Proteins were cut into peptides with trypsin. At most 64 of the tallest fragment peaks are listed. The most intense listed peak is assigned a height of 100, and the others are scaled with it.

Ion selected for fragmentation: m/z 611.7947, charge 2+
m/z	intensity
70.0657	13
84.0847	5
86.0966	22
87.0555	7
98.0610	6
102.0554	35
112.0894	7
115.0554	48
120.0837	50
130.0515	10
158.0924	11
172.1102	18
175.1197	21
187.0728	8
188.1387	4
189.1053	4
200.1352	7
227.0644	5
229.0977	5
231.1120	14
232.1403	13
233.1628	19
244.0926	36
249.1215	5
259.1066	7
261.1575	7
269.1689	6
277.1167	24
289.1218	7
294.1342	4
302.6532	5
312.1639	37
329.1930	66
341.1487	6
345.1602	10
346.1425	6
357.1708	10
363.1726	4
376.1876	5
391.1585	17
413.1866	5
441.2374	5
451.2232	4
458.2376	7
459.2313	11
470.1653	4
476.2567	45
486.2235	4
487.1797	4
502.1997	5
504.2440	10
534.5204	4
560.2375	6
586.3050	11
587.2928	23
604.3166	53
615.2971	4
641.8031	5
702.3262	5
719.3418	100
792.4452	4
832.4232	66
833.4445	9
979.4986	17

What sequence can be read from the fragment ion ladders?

A neutral mass of 1221.575 Da follows from the precursor at m/z 611.7947 with charge 2+.

y series | from C-terminus | start H2O + H+ (19.018):
y1 175.1197: +156.1019 = R
y2 232.1403: +57.0206 = G
y3 329.1930: +97.0527 = P
y4 476.2567: +147.0637 = F
y5 604.3166: +128.0599 = Q
y6 719.3418: +115.0252 = D
y7 832.4232: +113.0814 = L/I
y8 979.4986: +147.0754 = F
From the last y ion to the whole peptide (MH+): 243.08 = a gap consistent with D + Q, or E + N, or G + W

We read the b series from the N-terminus, starting from a proton (1.007):
b(n) 244.0926: +243.0853 = a gap consistent with D + Q, or E + N, or G + W
b(n) 391.1585: +147.0659 = F
b(n) 504.2440: +113.0855 = L/I

From these steps alone: [243.0853]FLDQFPGR. Any L could be I.

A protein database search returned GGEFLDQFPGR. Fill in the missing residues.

GGE accounts for the 243.0853 gap (calc. 243.086).
Total: 1221.578 Da calculated, 1221.575 Da from the precursor.

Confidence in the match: firm, 99%
Annotated peaks: imm. P 70.0657 | imm. L/I 86.0966 | a2 87.0555 | imm. E 102.0554 | imm. R-NH3 112.0894 | imm. F 120.0837 | y1-NH3 158.0924 | y1 175.1197 | int. GE 187.0728 | y2 232.1403 | int. FL-CO 233.1628 | b3 244.0926 | int. EF-CO 249.1215 | int. EF-H2O 259.1066 | int. FL 261.1575 | int. EF 277.1167 | y3-NH3 312.1639 | y3 329.1930 | int. LDQ 357.1708 | int. FLD 376.1876 | b4 391.1585 | y4-NH3 459.2313 | y4 476.2567 | b5-H2O 486.2235 | b5 504.2440 | y5-NH3 587.2928 | y5 604.3166 | y6-NH3 702.3262 | y6 719.3418 | y7 832.4232 | y8 979.4986